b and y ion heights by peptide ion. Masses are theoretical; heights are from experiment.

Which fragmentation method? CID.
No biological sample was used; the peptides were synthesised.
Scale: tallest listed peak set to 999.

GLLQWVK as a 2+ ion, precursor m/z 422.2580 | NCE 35
147.113 120 y1
171.113 220 b2
246.181 60 y2
284.197 160 b3
337.205 410 y5^2
393.747 80 y6^2
412.255 260 b4
432.261 120 y3
560.319 380 y4
598.335 70 b5
673.403 999 y5
697.403 340 b6

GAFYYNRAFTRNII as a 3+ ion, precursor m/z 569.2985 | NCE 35
276.134 140 b3
359.229 20 y3
382.227 40 y6^2
436.706 140 b7^2
439.198 160 b4
472.225 260 b8^2
495.796 40 y8^2
515.330 60 y4
545.759 300 b9^2
552.817 160 y9^2
596.283 40 b10^2
602.261 60 b5
616.378 220 y5
634.349 639 y10^2
674.333 220 b11^2
716.304 779 b6
731.355 120 b12^2
763.446 220 y6
787.897 999 b13^2
789.415 679 y12^2
834.483 60 y7
943.442 20 b8

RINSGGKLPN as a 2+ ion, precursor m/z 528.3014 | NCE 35
230.114 490 y2
343.198 110 y3
413.748 110 b8^2
450.251 130 y9^2
462.275 180 b9^2
471.267 100 b4
528.289 10 b5
585.310 10 b6
713.405 230 b7
826.489 999 b8

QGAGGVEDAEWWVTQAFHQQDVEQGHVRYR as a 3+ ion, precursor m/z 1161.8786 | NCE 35
338.182 10 y2
458.249 110 y7^2
470.236 10 b6
494.283 20 y3
522.770 30 y8^2
572.305 529 y9^2
593.352 40 y4
599.278 20 b7
629.818 30 y10^2
693.847 100 y11^2
714.305 40 b8
730.411 20 y5
757.877 190 y12^2
787.432 30 y6
826.406 430 y13^2
899.940 400 y14^2
914.385 30 b10
915.491 90 y7
935.459 380 y15^2
985.445 20 b18^2
999.488 250 y16^2
1044.533 40 y8
1049.474 40 b19^2
1050.012 839 y17^2
1099.546 639 y18^2
1100.464 440 b11
1113.504 60 b20^2
1143.602 170 y9
1192.586 749 y19^2
1220.551 30 b22^2
1258.629 20 y10
1285.625 849 y20^2
1286.544 509 b12
1350.147 350 y21^2
1377.613 50 b25^2
1385.612 999 b13
1386.687 490 y11
1443.179 589 y23^2
1446.142 20 b26^2
1486.660 30 b14
1495.676 30 b27^2
1507.700 719 y24^2
1514.746 120 y12
1557.234 120 y25^2
1585.745 110 y26^2
1614.256 70 y27^2
1614.718 260 b15
1649.774 90 y28^2
1651.805 10 y13
1655.258 20 b29^2
1685.755 20 b16
1832.824 20 b17

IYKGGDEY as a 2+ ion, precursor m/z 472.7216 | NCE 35
182.081 350 y1
277.155 250 b2
311.124 30 y2
317.663 20 b6^2
382.185 150 b7^2
405.250 50 b3
416.180 10 y7^2
426.151 30 y3
462.271 20 b4
519.293 20 b5
540.194 120 y5
634.320 110 b6
668.289 999 y6
763.362 629 b7
831.352 230 y7

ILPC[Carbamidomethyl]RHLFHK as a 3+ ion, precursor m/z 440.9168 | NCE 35
227.175 120 b2
389.213 10 b6^2
484.259 30 b4
547.787 999 y8^2
587.819 70 b9^2
604.329 30 y9^2

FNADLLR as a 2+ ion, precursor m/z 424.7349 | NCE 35
175.119 80 y1
262.119 490 b2
288.203 130 y2
333.156 120 b3
351.201 10 y6^2
401.287 220 y3
448.183 40 b4
516.314 300 y4
561.267 20 b5
587.351 999 y5
674.351 20 b6
701.394 130 y6

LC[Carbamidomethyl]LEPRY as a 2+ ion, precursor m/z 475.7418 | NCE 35
182.081 90 y1
274.122 480 b2
338.182 30 y2
385.205 100 b6^2
387.206 130 b3
419.200 190 y6^2
435.235 360 y3
516.249 140 b4
564.278 300 y4
677.362 999 y5
769.403 50 b6
837.392 40 y6

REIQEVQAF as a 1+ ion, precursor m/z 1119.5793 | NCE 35
365.182 32 y3
399.235 85 b3
527.294 202 b4
593.293 11 y5
656.336 999 b5
721.352 74 y6
755.405 393 b6
834.436 11 y7
883.463 574 b7
954.500 776 b8

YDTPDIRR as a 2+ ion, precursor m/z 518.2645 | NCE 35
175.119 30 y1
279.098 20 b2
280.169 50 y4^2
328.696 60 y5^2
331.220 20 y2
379.219 999 y6^2
436.733 20 y7^2
444.304 100 y3
559.331 10 y4
592.225 20 b5
656.384 10 y5
861.410 20 b7

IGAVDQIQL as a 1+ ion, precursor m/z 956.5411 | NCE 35
341.218 50 b4
456.245 170 b5
501.303 90 y4
584.304 380 b6
616.330 70 y5
697.388 999 b7
715.398 120 y6
786.436 60 y7
825.446 999 b8
843.457 120 y8

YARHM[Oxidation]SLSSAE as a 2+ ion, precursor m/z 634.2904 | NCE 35
219.098 66 y2
306.130 33 y3
381.671 44 b6^2
391.209 66 b3
393.162 77 y4
438.213 154 b7^2
439.190 11 y8^2
481.729 274 b8^2
506.246 44 y5
517.240 55 y9^2
525.245 417 b9^2
528.268 230 b4
552.759 66 y10^2
560.764 999 b10^2
593.278 252 y6
675.303 198 b5
740.313 33 y7
762.335 77 b6
875.419 340 b7
877.372 66 y8
962.451 132 b8
1033.473 33 y9
1049.483 22 b9
1120.520 33 b10

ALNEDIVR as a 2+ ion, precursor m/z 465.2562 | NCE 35
175.119 80 y1
185.128 260 b2
274.187 90 y2
299.171 60 b3
373.196 340 y6^2
387.271 70 y3
428.214 80 b4
429.738 100 y7^2
502.298 210 y4
543.241 40 b5
631.341 200 y5
656.325 40 b6
745.384 999 y6
755.393 60 b7

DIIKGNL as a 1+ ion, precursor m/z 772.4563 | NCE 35
229.118 130 b2
342.202 270 b3
431.261 829 y4
470.297 150 b4
527.319 609 b5
544.345 619 y5
641.362 999 b6
657.429 649 y6